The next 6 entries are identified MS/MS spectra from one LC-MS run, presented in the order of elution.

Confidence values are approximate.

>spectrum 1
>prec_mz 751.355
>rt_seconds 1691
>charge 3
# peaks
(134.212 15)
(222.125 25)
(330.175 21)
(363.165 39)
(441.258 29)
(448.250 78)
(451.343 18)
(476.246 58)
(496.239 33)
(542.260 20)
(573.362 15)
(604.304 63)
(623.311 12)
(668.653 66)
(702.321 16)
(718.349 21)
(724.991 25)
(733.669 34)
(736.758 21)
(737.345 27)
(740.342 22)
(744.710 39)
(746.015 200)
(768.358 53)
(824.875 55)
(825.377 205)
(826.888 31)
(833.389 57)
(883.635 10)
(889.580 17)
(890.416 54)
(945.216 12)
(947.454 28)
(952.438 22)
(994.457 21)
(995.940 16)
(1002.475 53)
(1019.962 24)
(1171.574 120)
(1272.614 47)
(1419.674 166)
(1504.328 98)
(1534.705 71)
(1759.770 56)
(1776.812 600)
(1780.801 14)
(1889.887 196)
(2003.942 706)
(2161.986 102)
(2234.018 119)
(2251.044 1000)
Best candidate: TFNIQNDFTPEEEDQIRR
Probability: 0.90
Chemical formula: C96H146N28O35; Backbone bonds with an ion: 8 of 17; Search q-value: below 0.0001; Protein: E3 ubiquitin ligase complex SCF subunit (PDIGIT_LOCUS6329, A0A9W4XQ39); Taxon: Periconia digitata
Peak assignments: 1171.574 -> y9, 1272.614 -> y10, 1419.674 -> y11, 1534.705 -> y12, 824.875 -> y13++, 1776.812 -> y14, 1889.887 -> y15, 2003.942 -> y16, 1002.475 -> y16++, 668.653 -> y16+++, 363.165 -> b3, 476.246 -> b4, 604.304 -> b5, 718.349 -> b6, 833.389 -> b7, 1759.770 -> y14-NH3

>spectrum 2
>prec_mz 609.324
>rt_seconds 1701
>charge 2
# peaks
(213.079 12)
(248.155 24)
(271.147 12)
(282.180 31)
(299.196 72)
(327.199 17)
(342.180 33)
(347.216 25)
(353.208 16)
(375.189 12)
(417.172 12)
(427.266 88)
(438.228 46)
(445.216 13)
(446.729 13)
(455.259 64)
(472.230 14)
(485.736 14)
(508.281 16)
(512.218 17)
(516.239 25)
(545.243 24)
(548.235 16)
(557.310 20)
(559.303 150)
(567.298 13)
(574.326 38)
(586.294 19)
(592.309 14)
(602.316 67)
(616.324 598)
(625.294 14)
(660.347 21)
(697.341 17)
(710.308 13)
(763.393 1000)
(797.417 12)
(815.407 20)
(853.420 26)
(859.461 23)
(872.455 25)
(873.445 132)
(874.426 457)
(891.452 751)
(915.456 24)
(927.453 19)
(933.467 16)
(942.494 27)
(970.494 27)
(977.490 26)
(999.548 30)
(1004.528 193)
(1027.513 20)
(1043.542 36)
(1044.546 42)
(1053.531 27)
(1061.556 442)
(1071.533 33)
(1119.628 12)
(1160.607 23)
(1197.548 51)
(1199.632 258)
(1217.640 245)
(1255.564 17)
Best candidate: GVGLQFGPDVTK
Probability: 0.99
Chemical formula: C55H88N14O17; Backbone bonds with an ion: 9 of 11; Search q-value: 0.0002; Protein: Serine/threonine-protein phosphatase (PDIGIT_LOCUS6934, A0A9W4UF62); Taxon: Periconia digitata
Peak assignments: 248.155 -> y2, 559.303 -> y5, 616.324 -> y6, 763.393 -> y7, 891.452 -> y8, 1004.528 -> y9, 1061.556 -> y10, 1160.607 -> y11, 327.199 -> b4, 455.259 -> b5, 602.316 -> b6, 970.494 -> b10, 1071.533 -> b11, 873.445 -> y8-H2O, 874.426 -> y8-NH3, 1043.542 -> y10-H2O, 1044.546 -> y10-NH3, 438.228 -> b5-NH3, 853.420 -> b9-H2O, 1053.531 -> b11-H2O, 427.266 -> a5, 574.326 -> a6, 942.494 -> a10, 1217.640 -> precursor, 417.172 -> FGPD internal

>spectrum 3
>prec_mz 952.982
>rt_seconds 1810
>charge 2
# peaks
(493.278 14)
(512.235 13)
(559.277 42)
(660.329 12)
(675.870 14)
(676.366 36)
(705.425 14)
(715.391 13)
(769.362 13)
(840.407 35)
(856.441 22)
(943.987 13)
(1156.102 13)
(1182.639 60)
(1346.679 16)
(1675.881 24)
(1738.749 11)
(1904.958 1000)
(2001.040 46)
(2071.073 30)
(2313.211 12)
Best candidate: HLLELVDDNPVTPGETR
Probability: 0.90
Chemical formula: C82H133N23O29; Backbone bonds with an ion: 5 of 16; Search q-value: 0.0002; Protein: Meiotic expression up-regulated protein 14 (PDIGIT_LOCUS8807, A0A9W4XWB3); Taxon: Periconia digitata
Peak assignments: 559.277 -> y5, 660.329 -> y6, 856.441 -> y8, 493.278 -> b4, 705.425 -> b6, 1346.679 -> b12, 943.987 -> precursor-H2O++, 1904.958 -> precursor

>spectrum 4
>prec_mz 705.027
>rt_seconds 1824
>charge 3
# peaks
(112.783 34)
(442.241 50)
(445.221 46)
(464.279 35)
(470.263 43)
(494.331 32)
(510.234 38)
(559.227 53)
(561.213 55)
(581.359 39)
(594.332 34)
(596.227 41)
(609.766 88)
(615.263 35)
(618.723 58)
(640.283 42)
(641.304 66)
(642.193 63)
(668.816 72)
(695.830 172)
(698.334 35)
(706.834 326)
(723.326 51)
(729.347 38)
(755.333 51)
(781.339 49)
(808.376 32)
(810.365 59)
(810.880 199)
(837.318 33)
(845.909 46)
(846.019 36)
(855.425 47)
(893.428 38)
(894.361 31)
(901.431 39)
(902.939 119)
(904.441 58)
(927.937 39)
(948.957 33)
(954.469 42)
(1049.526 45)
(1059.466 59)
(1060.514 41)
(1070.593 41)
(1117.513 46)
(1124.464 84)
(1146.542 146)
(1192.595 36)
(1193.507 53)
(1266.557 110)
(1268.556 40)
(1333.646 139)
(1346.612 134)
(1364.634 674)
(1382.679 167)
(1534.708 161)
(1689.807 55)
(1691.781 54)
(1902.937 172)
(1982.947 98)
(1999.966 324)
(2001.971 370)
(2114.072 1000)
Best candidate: IPVIASSGAGNPGHFDEVFAK
Probability: 0.90
Chemical formula: C96H145N25O29; Backbone bonds with an ion: 10 of 20; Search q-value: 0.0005; Protein: Imidazole glycerol phosphate synthase hisHF (PDIGIT_LOCUS7626, A0A9W4XN40); Taxon: Periconia digitata
Peak assignments: 464.279 -> y4, 855.425 -> y7, 1049.526 -> y9, 1146.542 -> y10, 723.326 -> y14++, 810.365 -> y16++, 845.909 -> y17++, 1902.937 -> y19, 1999.966 -> y20, 494.331 -> b5, 581.359 -> b6, 893.428 -> y18-H2O++, 1982.947 -> y20-NH3

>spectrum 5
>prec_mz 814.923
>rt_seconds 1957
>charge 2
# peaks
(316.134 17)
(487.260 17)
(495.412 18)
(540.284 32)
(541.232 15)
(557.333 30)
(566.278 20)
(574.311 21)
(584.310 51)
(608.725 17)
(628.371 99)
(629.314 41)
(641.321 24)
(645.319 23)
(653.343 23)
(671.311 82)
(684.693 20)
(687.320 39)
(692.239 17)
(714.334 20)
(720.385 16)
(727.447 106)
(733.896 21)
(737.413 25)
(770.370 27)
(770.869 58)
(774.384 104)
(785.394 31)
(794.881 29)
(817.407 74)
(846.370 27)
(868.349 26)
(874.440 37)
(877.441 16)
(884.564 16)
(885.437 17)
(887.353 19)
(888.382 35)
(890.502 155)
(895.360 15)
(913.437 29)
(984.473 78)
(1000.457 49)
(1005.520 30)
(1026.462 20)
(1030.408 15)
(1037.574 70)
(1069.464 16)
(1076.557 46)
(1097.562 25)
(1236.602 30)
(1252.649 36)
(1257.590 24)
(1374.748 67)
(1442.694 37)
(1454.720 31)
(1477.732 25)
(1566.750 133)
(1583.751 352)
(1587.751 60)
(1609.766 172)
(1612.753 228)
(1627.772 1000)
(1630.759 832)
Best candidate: YNVSQFYVAPTALR
Probability: 0.90
Chemical formula: C76H113N19O21; Backbone bonds with an ion: 7 of 13; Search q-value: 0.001; Protein: Acetyl-coenzyme A synthetase (PDIGIT_LOCUS1017, A0A9W4XPM5); Taxon: Periconia digitata
Peak assignments: 557.333 -> y5, 628.371 -> y6, 727.447 -> y7, 890.502 -> y8, 1037.574 -> y9, 1252.649 -> y11, 1454.720 -> b13, 574.311 -> y10-H2O++

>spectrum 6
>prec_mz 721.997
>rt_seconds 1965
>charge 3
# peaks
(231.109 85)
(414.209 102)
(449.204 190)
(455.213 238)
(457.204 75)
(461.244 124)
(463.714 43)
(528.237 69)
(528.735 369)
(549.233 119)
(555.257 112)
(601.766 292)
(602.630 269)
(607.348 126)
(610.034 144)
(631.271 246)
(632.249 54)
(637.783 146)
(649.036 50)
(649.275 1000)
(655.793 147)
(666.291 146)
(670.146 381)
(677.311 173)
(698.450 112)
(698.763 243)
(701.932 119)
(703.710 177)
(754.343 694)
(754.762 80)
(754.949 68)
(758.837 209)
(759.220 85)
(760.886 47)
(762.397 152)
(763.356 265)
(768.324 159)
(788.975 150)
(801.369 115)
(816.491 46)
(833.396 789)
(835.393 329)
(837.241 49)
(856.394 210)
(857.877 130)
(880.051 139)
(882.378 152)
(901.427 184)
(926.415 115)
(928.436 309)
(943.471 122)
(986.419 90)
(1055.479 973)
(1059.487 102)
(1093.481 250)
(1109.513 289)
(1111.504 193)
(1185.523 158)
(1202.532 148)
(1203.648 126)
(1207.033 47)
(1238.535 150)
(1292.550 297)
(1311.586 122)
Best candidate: AHATPEFTAEFEALTDEER
Probability: 0.90
Chemical formula: C94H138N24O35; Backbone bonds with an ion: 6 of 18; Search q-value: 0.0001; Protein: Importin N-terminal domain-containing protein (PDIGIT_LOCUS789, A0A9W4U3N3); Taxon: Periconia digitata
Peak assignments: 649.275 -> y5, 833.396 -> y7, 1109.513 -> y9, 555.257 -> y9++, 1238.535 -> y10, 754.343 -> b7, 926.415 -> b9, 463.714 -> b9++, 1055.479 -> b10, 528.237 -> b10++, 1202.532 -> b11, 601.766 -> b11++, 666.291 -> b12++, 631.271 -> y5-H2O, 632.249 -> y5-NH3, 1292.550 -> y11-NH3, 986.419 -> b18-H2O++

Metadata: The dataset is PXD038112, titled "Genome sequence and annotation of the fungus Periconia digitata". Sample species: Periconia digitata. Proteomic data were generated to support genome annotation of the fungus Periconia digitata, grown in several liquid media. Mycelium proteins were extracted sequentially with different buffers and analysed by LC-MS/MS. Proteins were digested with trypsin. The experiment used timsTOF Pro as its mass spectrometer.